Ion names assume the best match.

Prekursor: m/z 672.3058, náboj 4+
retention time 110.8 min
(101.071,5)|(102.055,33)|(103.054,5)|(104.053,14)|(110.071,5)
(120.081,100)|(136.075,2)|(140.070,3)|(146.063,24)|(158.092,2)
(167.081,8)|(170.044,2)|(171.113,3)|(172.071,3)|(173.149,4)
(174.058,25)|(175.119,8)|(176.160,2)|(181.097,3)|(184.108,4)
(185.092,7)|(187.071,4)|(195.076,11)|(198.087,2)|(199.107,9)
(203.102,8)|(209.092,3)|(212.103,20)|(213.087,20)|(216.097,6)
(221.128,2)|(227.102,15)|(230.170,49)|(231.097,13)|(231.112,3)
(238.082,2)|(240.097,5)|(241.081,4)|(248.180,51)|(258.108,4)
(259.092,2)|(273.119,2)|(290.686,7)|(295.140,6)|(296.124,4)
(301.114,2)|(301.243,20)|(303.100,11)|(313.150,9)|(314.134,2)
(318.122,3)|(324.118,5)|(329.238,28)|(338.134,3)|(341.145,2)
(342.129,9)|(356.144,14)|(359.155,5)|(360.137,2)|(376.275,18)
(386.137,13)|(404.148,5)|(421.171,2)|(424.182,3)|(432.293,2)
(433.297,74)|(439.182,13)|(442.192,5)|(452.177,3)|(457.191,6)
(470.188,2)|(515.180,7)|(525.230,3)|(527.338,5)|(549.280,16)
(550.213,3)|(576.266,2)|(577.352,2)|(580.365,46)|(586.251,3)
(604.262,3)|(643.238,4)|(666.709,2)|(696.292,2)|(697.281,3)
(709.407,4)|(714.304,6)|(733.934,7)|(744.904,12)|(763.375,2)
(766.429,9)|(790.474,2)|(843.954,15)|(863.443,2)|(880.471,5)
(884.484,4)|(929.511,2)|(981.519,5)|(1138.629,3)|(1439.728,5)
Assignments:
  120.08 immonium F
  433.30 y2
  230.17 whole tag
  580.37 y3
  102.06 immonium E
  174.06 b1
  146.06 a1
  376.28 y1
  356.14 int(PEE)
  104.05 immonium M
  386.14 b3-H2O
  303.10 b2
  766.43 y5
  313.15 int(PNT)
  342.13 int(ETE-H2O)
  515.18 b4-H2O
  290.69 y3++
  295.14 int(PNT-H2O)
  457.19 int(PEET)
  442.19 int(PNTE)
  981.52 y7
  880.47 y6
  359.16 int(TEQ)
  404.15 b3
  101.07 immonium Q
  709.41 y4
  643.24 b5-H2O
  604.26 int(PEETF)
  338.13 int(PEE-H2O)
  273.12 int(TNG)
  360.14 int(ETE)
  863.44 y6-NH3
  341.15 int(TEQ-H2O)
  301.11 int(NGE)
Peptide: (ac)-METEQPEETFPNTETNGEFGK(tmt) (confident)
Modified residues: acetylation on the N-terminus and a TMT 6/10/11-plex tag on K21; Chemical formula: C112[13C]4H173N26[15N]O44S; Theoretical neutral mass: 2685.1955 Da; Error: -0.5 ppm; Matched intensity: 55%; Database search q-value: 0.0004; Organism: Mus musculus; Stretches of unproven order: E4-E14

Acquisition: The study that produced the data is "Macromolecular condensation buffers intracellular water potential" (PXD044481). The origin of the sample is Mus musculus. Conditions of this sample: material: primary lung fibroblasts; tmt channels: control, hypoosmotic, hyperosmotic, low temperature, high temperature (duplicates) mixed in one run. enzyme=trypsin. MS instrument: Q Exactive | fragmentation: HCD.